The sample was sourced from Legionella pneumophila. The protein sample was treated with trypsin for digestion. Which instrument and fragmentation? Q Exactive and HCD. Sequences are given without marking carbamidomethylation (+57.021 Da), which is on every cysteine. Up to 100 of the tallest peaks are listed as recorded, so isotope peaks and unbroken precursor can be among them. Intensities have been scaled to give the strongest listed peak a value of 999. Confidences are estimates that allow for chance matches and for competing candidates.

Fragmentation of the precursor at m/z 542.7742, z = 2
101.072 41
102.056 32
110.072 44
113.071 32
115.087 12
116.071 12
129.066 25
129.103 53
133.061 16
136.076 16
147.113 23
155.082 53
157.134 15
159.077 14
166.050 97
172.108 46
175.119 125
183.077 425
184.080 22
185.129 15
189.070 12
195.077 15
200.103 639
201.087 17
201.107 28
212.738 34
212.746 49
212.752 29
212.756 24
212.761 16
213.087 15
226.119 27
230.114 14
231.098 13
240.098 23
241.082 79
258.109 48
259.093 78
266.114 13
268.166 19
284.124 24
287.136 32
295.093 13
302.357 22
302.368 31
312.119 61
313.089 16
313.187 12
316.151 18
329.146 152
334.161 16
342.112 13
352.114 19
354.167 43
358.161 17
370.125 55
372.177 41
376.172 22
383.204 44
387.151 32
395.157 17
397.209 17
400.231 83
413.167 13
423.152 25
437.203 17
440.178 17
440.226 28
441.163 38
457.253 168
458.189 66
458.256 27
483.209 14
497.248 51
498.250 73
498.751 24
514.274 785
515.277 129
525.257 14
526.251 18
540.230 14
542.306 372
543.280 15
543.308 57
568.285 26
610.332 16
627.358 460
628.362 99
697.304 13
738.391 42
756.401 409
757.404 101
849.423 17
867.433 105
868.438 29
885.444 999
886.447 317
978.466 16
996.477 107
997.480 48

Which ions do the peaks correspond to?
175.119: y1, 400.231: y3, 457.253: y4, 514.274: y5, 627.358: y6, 756.401: y7, 885.444: y8, 200.103: b2, 329.146: b3, 458.189: b4, 383.204: y3-NH3, 440.226: y4-NH3, 497.248: y5-NH3, 610.332: y6-NH3, 738.391: y7-H2O, 867.433: y8-H2O, 996.477: y9-NH3, 498.250: y9-H2O^2, 183.077: b2-NH3, 312.119: b3-NH3, 440.178: b4-H2O, 441.163: b4-NH3, 172.108: a2, 155.082: internal-GP, 226.119: internal-PQ, 230.114: internal-QE-CO, 231.098: internal-EE-CO, 240.098: internal-QE-H2O, 241.082: internal-EE-H2O, 258.109: internal-QE, 259.093: internal-EE, 354.167: internal-EEL-H2O, 372.177: internal-EEL, 387.151: internal-QEE, 101.072: immonium Q, 102.056: immonium E, 184.080: b2-NH3 iso1, 201.107: b2 iso1, 458.256: y4 iso1, 498.751: y9-H2O^2 iso1, 515.277: y5 iso1, 628.362: y6 iso1, 757.404: y7 iso1, 868.438: y8-H2O iso1, 886.447: y8 iso1, 997.480: y9-NH3 iso1

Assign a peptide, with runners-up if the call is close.
AQEELGGPQR
Est. probability: 0.99

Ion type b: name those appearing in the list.
b2, b3 and b4.

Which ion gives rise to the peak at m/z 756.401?
m/z: 756.401 | Ion: y7 | Description: the last 7 residues (ELGGPQR), charge 1+